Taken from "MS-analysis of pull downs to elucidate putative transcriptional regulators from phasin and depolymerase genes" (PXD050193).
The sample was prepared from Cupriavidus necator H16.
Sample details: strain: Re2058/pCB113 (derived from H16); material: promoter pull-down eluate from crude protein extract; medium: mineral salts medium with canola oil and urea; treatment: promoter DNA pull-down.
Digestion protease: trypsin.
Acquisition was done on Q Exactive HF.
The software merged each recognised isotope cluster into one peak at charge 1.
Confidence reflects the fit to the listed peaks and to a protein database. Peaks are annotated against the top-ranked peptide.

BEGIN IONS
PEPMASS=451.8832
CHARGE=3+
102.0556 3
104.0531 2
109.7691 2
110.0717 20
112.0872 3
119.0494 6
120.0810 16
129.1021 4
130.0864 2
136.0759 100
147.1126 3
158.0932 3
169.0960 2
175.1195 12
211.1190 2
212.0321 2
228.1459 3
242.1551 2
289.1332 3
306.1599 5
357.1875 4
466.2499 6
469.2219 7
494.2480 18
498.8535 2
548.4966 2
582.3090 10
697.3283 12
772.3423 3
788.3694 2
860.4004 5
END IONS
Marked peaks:
175.1195  y(1)
306.1599  y(2)
469.2219  y(3)
582.3090  y(4)
697.3283  y(5)
860.4004  y(6)
228.1459  b(2)
357.1875  b(3)
494.2480  b(4)
772.3423  b(6)
158.0932  y(1)-NH3
289.1332  y(2)-NH3
211.1190  b(2)-NH3
466.2499  a(4)
102.0556  Imm-E
104.0531  Imm-M
110.0717  Imm-H
112.0872  Imm-R-NH3
136.0759  Imm-Y
Peptide call: AREHYDLYMR (confidence 99%)
Modifications: none
Elemental formula: C59H88N18O17S
Calculated monoisotopic mass: 1352.6296 Da
Error: -1.3 ppm
Explained intensity: 83%
Backbone bonds with an ion: 8 of 9
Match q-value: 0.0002
Source protein: Protein GrpE (grpE, Q0KCJ3)
Precursor neutral mass: 1352.628 Da